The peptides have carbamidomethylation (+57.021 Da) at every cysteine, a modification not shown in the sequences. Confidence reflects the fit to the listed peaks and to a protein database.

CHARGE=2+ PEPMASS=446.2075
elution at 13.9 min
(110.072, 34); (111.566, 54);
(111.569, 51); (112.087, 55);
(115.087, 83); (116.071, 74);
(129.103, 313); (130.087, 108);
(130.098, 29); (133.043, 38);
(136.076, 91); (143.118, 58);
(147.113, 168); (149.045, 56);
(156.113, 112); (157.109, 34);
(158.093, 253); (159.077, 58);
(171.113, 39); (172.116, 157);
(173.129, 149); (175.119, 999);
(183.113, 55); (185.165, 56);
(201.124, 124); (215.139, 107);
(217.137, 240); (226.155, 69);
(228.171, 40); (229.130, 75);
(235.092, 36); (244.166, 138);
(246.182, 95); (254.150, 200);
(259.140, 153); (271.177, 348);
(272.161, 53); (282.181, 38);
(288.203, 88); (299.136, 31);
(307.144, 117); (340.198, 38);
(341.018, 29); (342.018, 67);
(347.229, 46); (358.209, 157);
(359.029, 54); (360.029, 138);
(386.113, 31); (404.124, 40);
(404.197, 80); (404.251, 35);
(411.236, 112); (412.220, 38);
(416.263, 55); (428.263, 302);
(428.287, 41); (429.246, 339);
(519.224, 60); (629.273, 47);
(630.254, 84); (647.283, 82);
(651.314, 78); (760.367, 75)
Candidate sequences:
1) MLQDCPK (0.99)
Modified residues: only the fixed ones
Chemical formula: C36H62N10O12S2
Precursor error: +1.6 ppm
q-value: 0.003
Taxon: Mus musculus
Neutral mass: 890.400 Da
Fragment assignments: 129.103 (y1-18), 217.137 (a2), 147.113 (y1), 244.166 (y2), 130.087 (y1-17), 630.254 (y5-17), 647.283 (y5), 404.197 (y3), 760.367 (y6), 226.155 (y2-18), 519.224 (y4), 629.273 (y5-18), 133.043 (imm(C(cam)))

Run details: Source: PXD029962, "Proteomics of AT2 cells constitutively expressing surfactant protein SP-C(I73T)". Sample origin: Mus musculus. The peptides come from proteins digested with trypsin. Run on Q Exactive HF, fragmented with HCD.